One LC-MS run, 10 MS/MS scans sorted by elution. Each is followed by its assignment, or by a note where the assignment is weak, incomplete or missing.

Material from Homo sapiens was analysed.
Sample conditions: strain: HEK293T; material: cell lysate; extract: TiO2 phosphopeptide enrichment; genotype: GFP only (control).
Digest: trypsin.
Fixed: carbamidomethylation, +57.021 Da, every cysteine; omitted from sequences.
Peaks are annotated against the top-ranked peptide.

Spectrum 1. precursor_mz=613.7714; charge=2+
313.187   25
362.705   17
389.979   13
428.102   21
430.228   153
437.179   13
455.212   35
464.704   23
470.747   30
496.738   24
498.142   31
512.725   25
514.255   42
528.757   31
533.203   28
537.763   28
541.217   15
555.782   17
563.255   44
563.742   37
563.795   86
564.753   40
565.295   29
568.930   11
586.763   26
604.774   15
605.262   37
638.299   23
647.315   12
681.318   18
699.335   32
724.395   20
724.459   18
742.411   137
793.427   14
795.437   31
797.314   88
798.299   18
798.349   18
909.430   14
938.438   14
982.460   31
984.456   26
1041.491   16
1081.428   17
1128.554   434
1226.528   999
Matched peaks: 430.228 [y4] | 742.411 [y7] | 909.430 [y8] | 455.212 [y8^2+] | 563.255 [y10^2+] | 797.314 [b7] | 724.395 [y7-H2O] | 362.705 [y7-H2O^2+] | 470.747 [y9-H3PO4^2+] | 514.255 [y10-H3PO4^2+] | 699.335 [b7-H3PO4] | 982.460 [b10-H3PO4] | 604.774 [p-H2O^2+] | 605.262 [p-NH3^2+] | 313.187 [internal PSK]
Best hit: TSES(ph)PSKPGEK - 95%
PTMs: phosphorylation on S4
Order taken from the database: S2-E3, P5-K7, P8-K11

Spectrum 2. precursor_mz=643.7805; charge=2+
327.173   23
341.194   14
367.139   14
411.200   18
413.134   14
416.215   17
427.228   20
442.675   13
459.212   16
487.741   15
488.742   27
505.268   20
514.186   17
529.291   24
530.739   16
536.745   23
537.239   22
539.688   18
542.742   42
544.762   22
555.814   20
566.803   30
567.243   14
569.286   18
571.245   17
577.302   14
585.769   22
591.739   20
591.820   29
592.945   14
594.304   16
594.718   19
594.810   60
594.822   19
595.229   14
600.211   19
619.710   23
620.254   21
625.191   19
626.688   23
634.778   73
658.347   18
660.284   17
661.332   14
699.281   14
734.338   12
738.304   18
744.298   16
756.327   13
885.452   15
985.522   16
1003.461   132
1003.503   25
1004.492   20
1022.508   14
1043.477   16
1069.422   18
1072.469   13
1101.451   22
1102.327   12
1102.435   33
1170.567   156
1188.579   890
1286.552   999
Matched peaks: 514.186 [y4] | 756.327 [y6] | 1101.451 [y9] | 660.284 [b6] | 367.139 [y3-H2O] | 416.215 [y4-H3PO4] | 529.291 [y5-H3PO4] | 658.347 [y6-H3PO4] | 738.304 [y6-H2O] | 1003.461 [y9-H3PO4] | 634.778 [p-H2O^2+] | 1286.552 [p]
Best hit: GKSEEELEAS(ph)K - 90%
PTMs: phosphorylation on S10
Order taken from the database: G1-K2, S3-E5, E8-K11

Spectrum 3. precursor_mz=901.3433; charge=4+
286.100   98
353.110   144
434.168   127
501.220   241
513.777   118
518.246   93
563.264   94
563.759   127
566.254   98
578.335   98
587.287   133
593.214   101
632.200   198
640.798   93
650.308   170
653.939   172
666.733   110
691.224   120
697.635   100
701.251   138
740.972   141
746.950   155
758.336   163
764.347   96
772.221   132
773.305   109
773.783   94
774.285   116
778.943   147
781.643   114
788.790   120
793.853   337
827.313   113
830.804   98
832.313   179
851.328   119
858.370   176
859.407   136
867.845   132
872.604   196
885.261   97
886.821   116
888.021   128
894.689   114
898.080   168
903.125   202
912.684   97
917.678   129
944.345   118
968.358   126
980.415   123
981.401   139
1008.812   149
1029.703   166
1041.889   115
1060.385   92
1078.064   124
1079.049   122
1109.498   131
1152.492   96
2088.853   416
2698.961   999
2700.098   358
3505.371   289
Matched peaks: 587.287 [y5] | 793.853 [y14^2+] | 858.370 [y15^2+] | 980.415 [y17^2+] | 653.939 [y17^3+] | 2088.853 [y18] | 501.220 [b4]
Best hit: EELEQQT(ph)DGDCEEDEEEENDGETPKSSHEK - 60%

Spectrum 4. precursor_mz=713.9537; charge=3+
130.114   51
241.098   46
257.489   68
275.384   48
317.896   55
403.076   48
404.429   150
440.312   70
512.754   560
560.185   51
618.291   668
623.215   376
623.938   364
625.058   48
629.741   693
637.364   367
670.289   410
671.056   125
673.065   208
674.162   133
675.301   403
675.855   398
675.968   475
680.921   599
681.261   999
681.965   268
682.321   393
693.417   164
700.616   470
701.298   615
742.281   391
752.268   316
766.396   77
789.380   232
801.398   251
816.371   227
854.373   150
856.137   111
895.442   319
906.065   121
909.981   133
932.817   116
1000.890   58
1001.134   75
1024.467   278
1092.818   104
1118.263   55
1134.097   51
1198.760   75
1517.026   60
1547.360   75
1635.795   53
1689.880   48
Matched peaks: 637.364 [y5] | 766.396 [y6] | 895.442 [y7] | 1024.467 [y8] | 512.754 [y8^2+] | 618.291 [b6] | 623.215 [b11^2+] | 752.268 [b13^2+]
Best hit: RTADSSSS(ph)EDEEEYVVEK - 45%; RTADSSS(ph)SEDEEEYVVEK - 40%

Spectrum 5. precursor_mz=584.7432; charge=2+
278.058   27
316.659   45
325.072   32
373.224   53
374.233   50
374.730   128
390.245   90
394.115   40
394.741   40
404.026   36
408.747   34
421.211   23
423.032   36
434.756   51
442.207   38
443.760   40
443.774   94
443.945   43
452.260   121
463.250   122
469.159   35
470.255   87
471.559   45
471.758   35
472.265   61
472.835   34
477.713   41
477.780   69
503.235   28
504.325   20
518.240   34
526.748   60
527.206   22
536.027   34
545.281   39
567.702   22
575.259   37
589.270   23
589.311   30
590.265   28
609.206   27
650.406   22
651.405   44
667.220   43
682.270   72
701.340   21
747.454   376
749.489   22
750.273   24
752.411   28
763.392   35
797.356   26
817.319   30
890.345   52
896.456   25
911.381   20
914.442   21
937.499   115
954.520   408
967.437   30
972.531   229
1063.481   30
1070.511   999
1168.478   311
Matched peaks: 390.245 [y3] | 650.406 [y5] | 747.454 [y6] | 374.233 [y6^2+] | 914.442 [y7] | 373.224 [y3-NH3] | 896.456 [y7-H2O] | 408.747 [y7-H3PO4^2+] | 452.260 [y8-H3PO4^2+] | 404.026 [b3-H2O] | 1168.478 [p]
Best hit: S(ph)SS(ph)PFLSKR - 95%
PTMs: phosphorylation on S1 and phosphorylation on S3
Order taken from the database: S1-S2, F5-L6, S7-R9

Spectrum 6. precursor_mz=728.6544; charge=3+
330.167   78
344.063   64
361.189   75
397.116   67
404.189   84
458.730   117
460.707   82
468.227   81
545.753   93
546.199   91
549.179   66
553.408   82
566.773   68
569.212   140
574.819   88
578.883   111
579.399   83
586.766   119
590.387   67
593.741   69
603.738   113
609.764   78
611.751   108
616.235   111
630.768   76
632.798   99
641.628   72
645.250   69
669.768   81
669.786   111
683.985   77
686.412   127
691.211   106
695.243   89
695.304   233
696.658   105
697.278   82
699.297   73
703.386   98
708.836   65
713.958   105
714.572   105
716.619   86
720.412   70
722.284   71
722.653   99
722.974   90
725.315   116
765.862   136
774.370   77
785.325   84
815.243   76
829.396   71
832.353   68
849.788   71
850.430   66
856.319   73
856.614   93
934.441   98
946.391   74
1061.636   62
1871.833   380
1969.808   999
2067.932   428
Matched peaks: 934.441 [y8] | 1969.808 [y17] | 330.167 [b3] | 569.212 [b10^2+] | 829.396 [y7-H2O] | 458.730 [y8-H2O^2+] | 1871.833 [y17-H3PO4] | 946.391 [b17-H2O^2+] | 722.653 [p-H2O^3+] | 722.974 [p-NH3^3+]
Best hit: TLDS(ph)SAEDHTLSEQDSIQK - 20%; TLDSSAEDHT(ph)LSEQDSIQK - 15%; TLDSS(ph)AEDHTLSEQDSIQK - 15%

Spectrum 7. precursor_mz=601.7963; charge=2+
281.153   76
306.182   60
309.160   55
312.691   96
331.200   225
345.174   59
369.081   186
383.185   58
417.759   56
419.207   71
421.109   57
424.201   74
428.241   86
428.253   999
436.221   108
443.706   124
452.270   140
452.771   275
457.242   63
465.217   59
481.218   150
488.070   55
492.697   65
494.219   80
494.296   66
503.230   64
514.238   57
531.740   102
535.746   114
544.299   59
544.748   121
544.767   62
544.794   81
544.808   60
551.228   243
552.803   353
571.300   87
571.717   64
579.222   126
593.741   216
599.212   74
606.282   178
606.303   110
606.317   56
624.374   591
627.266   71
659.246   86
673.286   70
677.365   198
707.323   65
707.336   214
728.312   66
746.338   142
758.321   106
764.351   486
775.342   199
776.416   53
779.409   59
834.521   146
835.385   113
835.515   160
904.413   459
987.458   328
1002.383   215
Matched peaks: 331.200 [y3] | 428.253 [y4] | 624.374 [y6] | 312.691 [y6^2+] | 834.521 [y8] | 417.759 [y8^2+] | 369.081 [b3] | 579.222 [b5] | 775.342 [b7] | 452.270 [y9-H3PO4^2+] | 659.246 [b6-NH3] | 677.365 [b7-H3PO4] | 758.321 [b7-NH3] | 551.228 [a5] | 552.803 [p-H3PO4^2+]
Best hit: SNS(ph)PLPVPPSK - 90%; S(ph)NSPLPVPPSK - 10%
PTMs: phosphorylation on S3
Order taken from the database: S1-S3, P4-L5, P6-V7, P9-K11

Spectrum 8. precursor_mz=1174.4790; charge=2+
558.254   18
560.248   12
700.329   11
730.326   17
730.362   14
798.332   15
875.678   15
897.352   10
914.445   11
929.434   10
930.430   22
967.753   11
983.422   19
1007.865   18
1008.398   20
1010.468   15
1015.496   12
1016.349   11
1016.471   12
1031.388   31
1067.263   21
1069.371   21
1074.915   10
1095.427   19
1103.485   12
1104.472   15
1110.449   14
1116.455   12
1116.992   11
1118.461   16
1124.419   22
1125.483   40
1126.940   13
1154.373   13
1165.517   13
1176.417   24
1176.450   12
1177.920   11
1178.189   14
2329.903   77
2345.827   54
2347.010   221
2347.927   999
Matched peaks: 730.326 [y6] | 897.352 [y7] | 1008.398 [b9] | 1095.427 [b10] | 1125.483 [p-H3PO4^2+] | 2347.927 [p]
Best hit: S(ph)LSNSNPDISGTPTS(ph)PDDEVR - 15%; SLSNSNPDISGT(ph)PTS(ph)PDDEVR - 10%; SLSNS(ph)NPDISGTPTS(ph)PDDEVR - 10%; SLSNSNPDIS(ph)GTPTS(ph)PDDEVR - 10%

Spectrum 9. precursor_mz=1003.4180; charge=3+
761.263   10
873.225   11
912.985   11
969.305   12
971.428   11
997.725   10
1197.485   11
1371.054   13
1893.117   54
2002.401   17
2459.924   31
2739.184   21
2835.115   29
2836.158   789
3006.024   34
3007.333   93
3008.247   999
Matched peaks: 2836.158 [y24] | 997.725 [p-NH3^3+] | 3008.247 [p]
Best hit: TAPPALPTGYDSEEEEESRPMSY(ph)DEK - 10%; TAPPALPTGY(ph)DSEEEEESRPMSYDEK - 10%; TAPPALPTGYDSEEEEESRPMS(ph)YDEK - 10%; TAPPALPTGYDSEEEEES(ph)RPMSYDEK - 10%

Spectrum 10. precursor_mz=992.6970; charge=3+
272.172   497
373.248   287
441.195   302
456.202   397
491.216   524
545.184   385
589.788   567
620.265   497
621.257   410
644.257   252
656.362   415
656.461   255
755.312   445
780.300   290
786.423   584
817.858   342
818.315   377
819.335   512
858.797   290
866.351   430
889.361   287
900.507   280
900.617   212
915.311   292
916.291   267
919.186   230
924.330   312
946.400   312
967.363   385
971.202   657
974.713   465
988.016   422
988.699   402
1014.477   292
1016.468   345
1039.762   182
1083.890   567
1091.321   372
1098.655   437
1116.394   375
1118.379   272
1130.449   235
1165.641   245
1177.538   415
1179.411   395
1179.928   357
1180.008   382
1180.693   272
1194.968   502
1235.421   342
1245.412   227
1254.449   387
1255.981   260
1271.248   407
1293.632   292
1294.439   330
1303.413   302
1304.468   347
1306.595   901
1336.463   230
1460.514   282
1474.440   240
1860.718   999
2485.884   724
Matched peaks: 272.172 [y2] | 656.362 [y6] | 1014.477 [y9] | 1177.538 [y10] | 1306.595 [y11] | 866.351 [y14^2+] | 1860.718 [y15] | 2485.884 [y20] | 491.216 [b4] | 620.265 [b5] | 916.291 [b7] | 1116.394 [b9] | 1245.412 [b10] | 946.400 [y16-H3PO4^2+] | 818.315 [b7-H3PO4] | 889.361 [b8-H3PO4]
Best hit: (ac)-SDFVES(ph)EAEES(ph)EEEYNDEGEVVPR - 90%
PTMs: acetylation on the N-terminus, phosphorylation on S6 and phosphorylation on S11
Order taken from the database: S1-V4, S6-E7, A8-E9, S11-E13, N16-E18, G19-V22, P23-R24